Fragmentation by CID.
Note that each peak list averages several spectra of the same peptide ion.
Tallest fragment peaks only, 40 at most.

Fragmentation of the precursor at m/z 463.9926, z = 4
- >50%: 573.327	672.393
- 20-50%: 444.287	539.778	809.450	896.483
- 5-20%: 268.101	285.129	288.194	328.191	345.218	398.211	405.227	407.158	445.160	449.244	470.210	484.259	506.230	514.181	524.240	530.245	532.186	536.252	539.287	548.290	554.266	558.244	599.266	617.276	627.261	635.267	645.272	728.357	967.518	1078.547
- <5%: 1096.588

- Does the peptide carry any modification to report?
  Yes. What should be reported: carbamidomethylation on C4.

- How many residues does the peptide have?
  Peptide length = 16 residues.

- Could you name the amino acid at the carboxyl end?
  Arginine (R).

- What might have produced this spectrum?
  LFHC[Carbamidomethyl]SIQASHVEVGIR
Confidence: 0.99

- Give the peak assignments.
  int FH at 285.129, y2 at 288.194, y3-NH3 at 328.191, y3 at 345.218, b3 at 398.211, y7(2+) at 405.227, y4 at 444.287, int FHC[Carbamidomethyl] at 445.160, y9(2+) at 484.259, a4 at 530.245, int FHC[Carbamidomethyl]S at 532.186, y10-H2O(2+) at 539.287, y10-NH3(2+) at 539.778, y10(2+) at 548.290, b4 at 558.244, y5 at 573.327, a5 at 617.276, b5-H2O at 627.261, b5 at 645.272, y6 at 672.393, y13(2+) at 728.357, y7 at 809.450, y8 at 896.483, y9 at 967.518, y10-NH3 at 1078.547

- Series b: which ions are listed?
  b3, b4 and b5.

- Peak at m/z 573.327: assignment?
  The annotation at m/z 573.327 is y5, which stands for the last 5 residues (EVGIR), charge 1+.